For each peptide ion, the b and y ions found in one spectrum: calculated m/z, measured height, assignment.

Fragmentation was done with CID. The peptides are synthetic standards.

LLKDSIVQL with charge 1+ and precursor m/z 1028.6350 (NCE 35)
355.27/37 "b3"
359.23/15 "y3"
470.30/125 "b4"
472.31/5 "y4"
557.33/90 "b5"
559.34/4 "y5"
670.41/552 "b6"
674.37/8 "y6"
769.48/1000 "b7"
802.47/237 "y7"
897.54/761 "b8"
915.55/78 "y8"

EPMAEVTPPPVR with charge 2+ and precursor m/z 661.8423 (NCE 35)
227.10/3 "b2"
274.19/4 "y2"
333.70/2 "y6 2+"
358.14/9 "b3"
371.24/26 "y3"
383.23/30 "y7 2+"
429.18/17 "b4"
468.29/73 "y4"
483.27/9 "y9 2+"
548.79/14 "y10 2+"
558.22/29 "b5"
565.35/1000 "y5"
597.32/13 "y11 2+"
666.39/19 "y6"
758.34/111 "b7"
765.46/230 "y7"
855.39/8 "b8"
894.50/104 "y8"
952.44/1 "b9"
965.54/27 "y9"
1049.50/3 "b10"
1096.58/10 "y10"
1148.57/12 "b11"
1193.63/2 "y11"

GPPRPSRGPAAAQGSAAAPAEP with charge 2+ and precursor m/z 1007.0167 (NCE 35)
316.15/2 "y3"
408.24/21 "b4"
413.20/33 "y4"
484.24/23 "y5"
555.28/23 "y6"
558.31/2 "b12 2+"
592.32/4 "b6"
622.34/12 "b13 2+"
626.31/33 "y7"
650.85/6 "b14 2+"
713.35/8 "y8"
729.88/23 "b16 2+"
748.42/24 "b7"
765.40/38 "b17 2+"
770.37/6 "y9"
803.40/7 "y18 2+"
805.44/10 "b8"
849.45/11 "b19 2+"
881.45/43 "y19 2+"
884.96/67 "b20 2+"
898.43/8 "y10"
902.50/3 "b9"
929.98/89 "y20 2+"
949.48/1000 "b21 2+"
973.53/15 "b10"
978.51/11 "y21 2+"
1040.50/1 "y12"
1044.57/6 "b11"
1111.54/10 "y13"
1115.61/8 "b12"
1208.59/2 "y14"
1243.67/5 "b13"
1265.61/9 "y15"
1300.69/1 "b14"
1387.72/67 "b15"
1421.71/5 "y16"
1458.76/34 "b16"
1508.75/7 "y17"
1529.79/25 "b17"
1600.83/8 "b18"
1605.80/33 "y18"
1761.90/6 "y19"
1768.92/1 "b20"

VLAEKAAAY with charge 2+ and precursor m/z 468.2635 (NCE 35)
182.08/85 "y1"
213.16/330 "b2"
253.12/49 "y2"
262.15/1 "y5 2+"
271.17/1 "b5 2+"
284.20/42 "b3"
324.16/5 "y3"
326.67/1 "y6 2+"
342.21/5 "b7 2+"
362.19/22 "y7 2+"
377.73/16 "b8 2+"
395.19/8 "y4"
413.24/31 "b4"
418.73/39 "y8 2+"
523.29/48 "y5"
541.33/9 "b5"
612.37/10 "b6"
652.33/106 "y6"
683.41/66 "b7"
723.37/1000 "y7"
754.45/147 "b8"
836.45/37 "y8"

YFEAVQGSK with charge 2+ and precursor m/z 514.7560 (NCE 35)
147.11/2 "y1"
210.12/1 "y4 2+"
234.14/7 "y2"
259.65/1 "y5 2+"
291.17/86 "y3"
295.17/1 "y6 2+"
311.14/386 "b2"
359.69/4 "y7 2+"
419.22/90 "y4"
433.22/20 "y8 2+"
440.18/123 "b3"
518.29/1 "y5"
589.33/284 "y6"
610.29/61 "b5"
718.37/1000 "y7"
738.35/49 "b6"
795.37/8 "b7"
865.44/73 "y8"
882.40/22 "b8"